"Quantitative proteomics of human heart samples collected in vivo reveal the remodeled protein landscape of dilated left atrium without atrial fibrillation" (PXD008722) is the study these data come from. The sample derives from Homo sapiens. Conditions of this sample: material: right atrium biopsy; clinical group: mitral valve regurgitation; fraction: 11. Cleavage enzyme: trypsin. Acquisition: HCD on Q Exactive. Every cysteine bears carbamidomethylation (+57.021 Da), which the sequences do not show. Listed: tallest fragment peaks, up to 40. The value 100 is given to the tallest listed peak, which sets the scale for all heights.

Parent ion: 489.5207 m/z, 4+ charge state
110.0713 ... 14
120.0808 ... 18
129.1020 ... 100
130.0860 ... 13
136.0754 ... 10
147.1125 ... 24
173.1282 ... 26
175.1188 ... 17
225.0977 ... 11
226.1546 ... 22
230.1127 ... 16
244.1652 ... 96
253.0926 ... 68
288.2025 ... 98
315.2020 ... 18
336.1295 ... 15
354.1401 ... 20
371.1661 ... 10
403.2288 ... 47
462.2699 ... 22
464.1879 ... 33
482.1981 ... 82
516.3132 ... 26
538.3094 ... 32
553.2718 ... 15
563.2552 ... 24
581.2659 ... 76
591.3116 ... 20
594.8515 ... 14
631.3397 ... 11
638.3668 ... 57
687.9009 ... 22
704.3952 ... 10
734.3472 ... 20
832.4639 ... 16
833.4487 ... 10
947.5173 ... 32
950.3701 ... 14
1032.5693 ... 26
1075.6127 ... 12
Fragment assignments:
y1 +K: 147.11
y2 +P: 244.17
y3 +A: 315.20
y4 +F: 462.27
y5 +E: 591.31
y6 +L: 704.40
y8 +DK: 947.52
y9 +K: 1075.61
y9^2+: 538.31
y10^2+ +L: 594.85
y11^2+ +S: 638.37
y12^2+ +V: 687.90
b2 +DH: 253.09
b3 +T: 354.14
b4 +Q: 482.20
b5 +V: 581.27
y1-H2O: 129.10
y1-NH3: 130.09
y2-H2O: 226.15
b3-H2O: 336.13
b4-H2O: 464.19
b5-H2O: 563.26
a2: 225.10
a5: 553.27
int. TQ: 230.11
imm H: 110.07
imm F: 120.08
Possible identities:
1. DHTQVVSLKDKLEFAPK 99%
Precursor mass error: +0.7 ppm
Explained intensity: 73%
Protein: Small integral membrane protein 12 (SMIM12, Q96EX1)
Protein's organism: Homo sapiens
Observed mass: 1954.054 Da
Residues the ladder does not order: D1-H2, D10-K11